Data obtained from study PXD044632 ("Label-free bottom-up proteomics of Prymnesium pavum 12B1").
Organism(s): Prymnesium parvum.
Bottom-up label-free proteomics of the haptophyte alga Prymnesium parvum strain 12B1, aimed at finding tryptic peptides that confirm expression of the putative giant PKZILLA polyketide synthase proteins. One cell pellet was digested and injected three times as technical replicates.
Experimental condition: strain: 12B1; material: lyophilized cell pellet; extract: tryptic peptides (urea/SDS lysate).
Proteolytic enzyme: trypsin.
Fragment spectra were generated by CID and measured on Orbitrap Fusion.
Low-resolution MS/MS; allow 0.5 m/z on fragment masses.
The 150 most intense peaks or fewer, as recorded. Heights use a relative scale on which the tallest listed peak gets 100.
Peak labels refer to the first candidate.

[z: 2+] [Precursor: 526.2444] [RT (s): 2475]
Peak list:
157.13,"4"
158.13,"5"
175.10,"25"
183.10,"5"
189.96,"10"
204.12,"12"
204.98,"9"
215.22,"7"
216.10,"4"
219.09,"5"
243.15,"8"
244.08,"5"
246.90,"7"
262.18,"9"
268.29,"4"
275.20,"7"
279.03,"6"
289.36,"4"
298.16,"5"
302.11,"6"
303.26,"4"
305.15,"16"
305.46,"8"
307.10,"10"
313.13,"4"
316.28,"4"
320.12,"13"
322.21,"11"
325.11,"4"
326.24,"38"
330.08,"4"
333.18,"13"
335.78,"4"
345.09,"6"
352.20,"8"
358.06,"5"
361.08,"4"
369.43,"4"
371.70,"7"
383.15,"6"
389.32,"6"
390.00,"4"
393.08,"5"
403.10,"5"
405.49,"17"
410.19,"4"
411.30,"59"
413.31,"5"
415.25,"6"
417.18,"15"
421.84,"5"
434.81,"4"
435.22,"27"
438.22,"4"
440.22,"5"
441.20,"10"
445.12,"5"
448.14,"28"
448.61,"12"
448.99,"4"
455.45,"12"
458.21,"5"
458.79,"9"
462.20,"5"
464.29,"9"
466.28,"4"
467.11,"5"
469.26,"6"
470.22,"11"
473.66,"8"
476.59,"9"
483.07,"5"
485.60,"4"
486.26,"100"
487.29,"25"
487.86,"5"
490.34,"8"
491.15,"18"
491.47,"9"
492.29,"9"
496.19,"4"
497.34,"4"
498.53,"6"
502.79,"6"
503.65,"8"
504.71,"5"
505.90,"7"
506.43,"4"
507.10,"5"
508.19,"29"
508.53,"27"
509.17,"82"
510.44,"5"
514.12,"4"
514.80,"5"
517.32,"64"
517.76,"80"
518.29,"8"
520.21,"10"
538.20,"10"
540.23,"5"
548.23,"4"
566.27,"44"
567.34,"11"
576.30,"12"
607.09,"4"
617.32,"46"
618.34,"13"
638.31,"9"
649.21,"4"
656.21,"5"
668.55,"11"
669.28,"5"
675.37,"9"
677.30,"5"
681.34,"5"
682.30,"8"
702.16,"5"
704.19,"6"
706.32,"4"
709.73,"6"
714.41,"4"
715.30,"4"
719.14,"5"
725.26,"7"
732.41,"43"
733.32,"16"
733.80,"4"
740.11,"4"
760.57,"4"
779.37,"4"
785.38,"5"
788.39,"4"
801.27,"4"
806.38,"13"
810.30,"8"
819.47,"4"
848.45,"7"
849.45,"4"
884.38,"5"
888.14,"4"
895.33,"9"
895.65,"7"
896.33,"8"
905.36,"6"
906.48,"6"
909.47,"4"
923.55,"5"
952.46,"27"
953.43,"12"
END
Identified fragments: 157.13 (b2), 204.12 (y2), 320.12 (b3), 389.32 (y4), 417.18 (b4-H2O), 435.22 (b4), 469.26 (y5-NH3), 486.26 (y5), 487.29 (y5 iso1), 517.32 (precursor-H2O²⁺), 548.23 (b5-H2O), 566.27 (b5), 567.34 (b5 iso1), 617.32 (y6), 618.34 (y6 iso1), 715.30 (y7-NH3), 732.41 (y7), 733.32 (y7 iso1), 848.45 (b8), 849.45 (b8 iso1), 895.33 (y8), 905.36 (b9), 952.46 (y9), 953.43 (y9 iso1)
Call: VGYDMPGQGK
Certainty: high
Theoretical neutral mass: 1050.4804 Da; Precursor error: -5.9 ppm; Explained intensity: 32%; Backbone bonds with an ion: 8 of 9; Protein match: Uncharacterized protein (AB1Y20_004871, A0AB34J007); Residues: 188-197; Species: Prymnesium parvum; Neutral mass: 1050.474 Da